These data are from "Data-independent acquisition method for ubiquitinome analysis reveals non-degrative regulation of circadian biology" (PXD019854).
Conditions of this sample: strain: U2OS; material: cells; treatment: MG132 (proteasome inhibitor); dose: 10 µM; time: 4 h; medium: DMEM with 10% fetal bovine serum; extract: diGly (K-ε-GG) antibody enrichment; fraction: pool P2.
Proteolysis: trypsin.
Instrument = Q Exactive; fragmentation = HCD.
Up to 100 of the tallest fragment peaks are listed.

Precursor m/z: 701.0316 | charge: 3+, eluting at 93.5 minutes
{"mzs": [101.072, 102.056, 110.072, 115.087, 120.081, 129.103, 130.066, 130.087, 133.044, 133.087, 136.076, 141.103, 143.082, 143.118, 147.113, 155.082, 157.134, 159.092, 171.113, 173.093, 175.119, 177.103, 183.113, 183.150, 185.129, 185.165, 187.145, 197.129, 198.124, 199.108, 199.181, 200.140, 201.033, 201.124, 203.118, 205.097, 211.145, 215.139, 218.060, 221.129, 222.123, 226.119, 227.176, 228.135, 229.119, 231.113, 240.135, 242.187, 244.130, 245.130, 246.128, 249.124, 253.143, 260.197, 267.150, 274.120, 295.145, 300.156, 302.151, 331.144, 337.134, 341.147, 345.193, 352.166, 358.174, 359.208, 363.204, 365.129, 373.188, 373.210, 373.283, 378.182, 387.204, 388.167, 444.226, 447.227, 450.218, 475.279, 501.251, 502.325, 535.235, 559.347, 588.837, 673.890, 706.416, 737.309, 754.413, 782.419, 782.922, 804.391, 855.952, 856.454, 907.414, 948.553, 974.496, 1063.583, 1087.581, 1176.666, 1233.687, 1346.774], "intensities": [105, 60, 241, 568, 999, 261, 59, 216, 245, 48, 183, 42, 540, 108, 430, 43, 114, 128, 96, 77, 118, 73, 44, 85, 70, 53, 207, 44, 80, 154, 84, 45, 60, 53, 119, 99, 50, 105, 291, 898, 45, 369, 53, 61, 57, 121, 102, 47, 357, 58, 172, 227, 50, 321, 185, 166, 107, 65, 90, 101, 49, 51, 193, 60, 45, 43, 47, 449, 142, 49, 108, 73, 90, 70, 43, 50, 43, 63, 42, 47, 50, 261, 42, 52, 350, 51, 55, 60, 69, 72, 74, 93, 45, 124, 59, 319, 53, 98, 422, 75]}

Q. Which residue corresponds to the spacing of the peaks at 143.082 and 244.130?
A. Gap: 101.048 | Match: threonine (T) | Residue mass: 101.048

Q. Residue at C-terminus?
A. Lysine, symbol K.

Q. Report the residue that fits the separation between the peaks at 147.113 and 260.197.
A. The gap amounts to 113.084; the matching residue is leucine or isoleucine (L/I) at residue mass 113.084.

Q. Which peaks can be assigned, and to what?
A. 147.113 = y1 +K | 260.197 = y2 +L | 373.283 = y3 +I | 187.145 = y3^2 | 502.325 = y4 +E | 559.347 = y5 +G | 706.416 = y6 +F | 948.553 = y7 +K(+114.04) | 1063.583 = y8 +D | 1176.666 = y9 +I | 588.837 = y9^2 | 1233.687 = y10 +G | 1346.774 = y11 +I | 673.890 = y11^2 | 782.419 = y13^2 +GC(+57.02) | 855.952 = y14^2 +F | 143.082 = b2 +AA | 244.130 = b3 +T | 129.103 = y1-H2O | 130.087 = y1-NH3 | 242.187 = y2-H2O | 226.119 = b3-H2O | 373.188 = b4-H2O | 737.309 = b7-H2O | 907.414 = b9-H2O | 115.087 = a2 | 143.118 = int(IG-CO) | 155.082 = int(AT-H2O) | 171.113 = int(IG) | 173.093 = int(AT) | 177.103 = int(FG-CO) | 199.181 = int(IL-CO) | 201.124 = int(ID-CO) | 205.097 = int(FG) | 218.060 = int(GC(+57.02)) | 221.129 = int(TF-CO) | 227.176 = int(IL) | 229.119 = int(ID) | 231.113 = int(TF-H2O) | 249.124 = int(TF) | 267.150 = int(FF-CO) | 295.145 = int(FF) | 300.156 = int(GEI) | 331.144 = int(GC(+57.02)I) | 352.166 = int(FFG) | 358.174 = int(DK(+114.04)) | 365.129 = int(FGC(+57.02)) | 388.167 = int(GC(+57.02)IG) | 444.226 = int(C(+57.02)IGI) | 447.227 = int(FGEI) | 102.056 = immonium E | 120.081 = immonium F | 133.044 = immonium C(cam) | 782.922 = y13^2 13C | 856.454 = y14^2 13C

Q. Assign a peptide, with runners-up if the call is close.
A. AATFFGC(+57.02)IGIDK(+114.04)FGEILK
Certainty: confident

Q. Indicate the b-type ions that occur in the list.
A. b2 and b3.